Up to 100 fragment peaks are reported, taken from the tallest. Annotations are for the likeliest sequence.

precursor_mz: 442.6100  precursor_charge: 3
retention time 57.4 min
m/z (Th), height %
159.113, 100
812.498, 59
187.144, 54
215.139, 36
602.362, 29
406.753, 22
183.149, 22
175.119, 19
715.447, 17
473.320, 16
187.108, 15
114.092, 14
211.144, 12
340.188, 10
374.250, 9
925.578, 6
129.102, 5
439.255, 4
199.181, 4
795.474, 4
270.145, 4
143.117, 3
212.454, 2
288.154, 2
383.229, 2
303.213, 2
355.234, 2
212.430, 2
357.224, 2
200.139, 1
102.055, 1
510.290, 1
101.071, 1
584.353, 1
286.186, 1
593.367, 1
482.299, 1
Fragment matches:
y1 +R 175.119
y2 +K 303.213
y3 +A 374.250
y4 +V 473.320
y5 +E 602.362
y6 +L 715.447
y7 +P 812.498
y7++ 406.753
y8 +I 925.578
b2 +SV 187.108
b3 +T 288.154
y2-NH3 286.186
y3-NH3 357.224
y5-H2O 584.353
y7-NH3 795.474
b3-H2O 270.145
b4-H2O 383.229
b6-H2O 593.367
a2 159.113
internal IP-CO 183.149
internal TL-CO 187.144
internal AK 200.139
internal IP 211.144
internal TL 215.139
internal PLE 340.188
internal PLEV 439.255
internal PLEVA 510.290
imm E 102.055
Rank 1: SVTLIPLEVAKR
Probability correct: 0.99
Precursor mass error: +0.3 ppm | Intensity explained: 93% | Bonds covered: 10 of 11 | Observed mass: 1324.808 Da

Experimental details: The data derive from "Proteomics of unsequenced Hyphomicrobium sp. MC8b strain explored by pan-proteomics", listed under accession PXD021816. Origin (species): Hyphomicrobium sp. MC8b. Sample conditions: strain: MC8b; material: cells; medium: mineral minimal medium; time: exponential phase; genome: PRJEB40967. The protease here was trypsin. Instrument = Q Exactive HF.